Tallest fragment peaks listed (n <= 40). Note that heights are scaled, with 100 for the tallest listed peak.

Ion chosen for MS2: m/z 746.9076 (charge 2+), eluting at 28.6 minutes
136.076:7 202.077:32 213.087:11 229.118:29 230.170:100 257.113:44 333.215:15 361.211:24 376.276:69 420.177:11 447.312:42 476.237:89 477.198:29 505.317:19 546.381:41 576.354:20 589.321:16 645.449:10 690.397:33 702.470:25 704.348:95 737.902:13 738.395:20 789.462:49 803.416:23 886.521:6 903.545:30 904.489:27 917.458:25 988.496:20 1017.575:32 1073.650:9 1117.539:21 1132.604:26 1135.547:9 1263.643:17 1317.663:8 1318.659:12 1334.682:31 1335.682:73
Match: [+229.1629]-MDIDVNAEK[+229.1629] (confidence 99%)
Modifications: a TMT 6/10/11-plex tag on the N-terminus and a TMT 6/10/11-plex tag on K9; Share of listed intensity explained: 63%; Order not fixed by the main ion series: none
Labelled peaks: 376.276 is y(1) | 505.317 is y(2) | 576.354 is y(3) | 690.397 is y(4) | 789.462 is y(5) | 904.489 is y(6) | 1017.575 is y(7) | 1132.604 is y(8) | 361.211 is b(1) | 476.237 is b(2) | 589.321 is b(3) | 704.348 is b(4) | 803.416 is b(5) | 917.458 is b(6) | 988.496 is b(7) | 1117.539 is b(8) | 333.215 is a(1) | 737.902 is precursor-18^2 | 738.395 is precursor-17^2 | 229.118 is DI internal | 230.170 is whole tag

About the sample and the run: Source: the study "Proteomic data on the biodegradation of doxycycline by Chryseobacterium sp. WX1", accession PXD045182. The sample derives from Chryseobacterium sp. P567. Experimental condition: strain: WX1; material: cells; time: 24 h; medium: doxycycline degradation medium. Proteins were cut into peptides with trypsin. The instrument was Orbitrap Exploris 480, and the fragmentation method was HCD.